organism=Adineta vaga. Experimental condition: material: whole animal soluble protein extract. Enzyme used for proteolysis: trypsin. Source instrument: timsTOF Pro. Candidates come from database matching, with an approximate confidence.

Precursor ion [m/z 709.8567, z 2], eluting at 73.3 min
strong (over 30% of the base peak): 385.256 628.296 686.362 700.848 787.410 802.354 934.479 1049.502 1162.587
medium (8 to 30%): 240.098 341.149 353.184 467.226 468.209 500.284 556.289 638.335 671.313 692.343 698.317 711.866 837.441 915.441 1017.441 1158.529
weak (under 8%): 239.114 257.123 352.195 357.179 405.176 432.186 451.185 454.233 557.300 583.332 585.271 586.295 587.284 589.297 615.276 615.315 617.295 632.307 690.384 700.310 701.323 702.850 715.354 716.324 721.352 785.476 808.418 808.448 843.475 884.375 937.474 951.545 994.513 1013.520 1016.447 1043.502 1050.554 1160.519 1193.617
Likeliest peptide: QQLDFTWDPIR, 0.99
Formula: C65H95N17O19
Monoisotopic mass: 1417.6990 Da
Precursor mass error: -0.1 ppm
Explained intensity: 58%
Backbone bonds with an ion: 7 of 10
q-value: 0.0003
Peak annotations:
precursor-H2O++ 700.848
y6 787.410
y3 385.256
y5 686.362
y7 934.479
y9 1162.587
y8 1049.502
b4-NH3 468.209
y4 500.284
b3-NH3 353.184
b4-H2O 467.226
b2-NH3 240.098
b8-NH3 1017.441
b6-NH3 716.324
b8-H2O 1016.447
b5-NH3 615.276
b5 632.307
b2-H2O 239.114
internal QLD 357.179
b3-H2O 352.195
b2 257.123